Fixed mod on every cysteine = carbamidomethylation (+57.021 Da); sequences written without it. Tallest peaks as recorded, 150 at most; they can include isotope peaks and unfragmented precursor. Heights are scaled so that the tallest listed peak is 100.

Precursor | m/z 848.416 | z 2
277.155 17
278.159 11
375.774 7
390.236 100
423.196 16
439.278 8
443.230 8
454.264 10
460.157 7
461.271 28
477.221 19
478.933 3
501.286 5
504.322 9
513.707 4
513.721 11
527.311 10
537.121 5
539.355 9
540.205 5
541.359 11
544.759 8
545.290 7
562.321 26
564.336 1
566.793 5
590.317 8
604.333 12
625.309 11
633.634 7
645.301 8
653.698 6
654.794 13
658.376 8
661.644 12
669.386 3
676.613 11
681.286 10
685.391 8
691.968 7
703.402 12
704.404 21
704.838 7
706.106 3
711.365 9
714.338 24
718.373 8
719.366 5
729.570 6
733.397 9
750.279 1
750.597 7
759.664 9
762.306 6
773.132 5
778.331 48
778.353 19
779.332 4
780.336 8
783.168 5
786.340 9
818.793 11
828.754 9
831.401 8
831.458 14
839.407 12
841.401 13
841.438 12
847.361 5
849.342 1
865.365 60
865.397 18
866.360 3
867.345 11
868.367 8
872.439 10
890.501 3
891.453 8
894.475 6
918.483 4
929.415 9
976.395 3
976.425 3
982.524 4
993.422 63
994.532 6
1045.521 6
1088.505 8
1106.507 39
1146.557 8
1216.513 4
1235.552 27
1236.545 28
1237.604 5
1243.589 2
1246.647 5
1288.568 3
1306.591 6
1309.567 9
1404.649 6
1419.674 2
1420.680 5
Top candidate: LYLAELQSPEEM(ox)TR (confidence 99%)
PTMs: oxidation on M12 | Matched intensity: 50% | Cleavages seen: 10 of 13 | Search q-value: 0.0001 | Precursor neutral mass: 1694.817 Da
Identified fragments: 423.196 (y(3)), 681.286 (y(5)), 778.331 (y(6)), 865.365 (y(7)), 993.422 (y(8)), 1106.507 (y(9)), 1235.552 (y(10)), 1306.591 (y(11)), 1419.674 (y(12)), 277.155 (b(2)), 390.236 (b(3)), 461.271 (b(4)), 590.317 (b(5)), 703.402 (b(6)), 831.458 (b(7)), 918.483 (b(8)), 1420.680 (b(12)), 714.338 (y(6)-64), 976.395 (y(8)-17), 1088.505 (y(9)-18), 544.759 (y(9)-18^2+), 1288.568 (y(11)-18), 685.391 (b(6)-18), 562.321 (a(5)), 839.407 (p-18^2+), 779.332 (y(6) M+1), 1236.545 (y(10) M+1)

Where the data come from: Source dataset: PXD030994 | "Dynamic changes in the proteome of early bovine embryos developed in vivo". Species of origin: Bos taurus. Experimental condition: strain: Holstein (donor dams); material: pooled embryos; setting: developed in vivo; time: blastocyst. The protease here was trypsin. For these measurements the instrument was timsTOF Pro.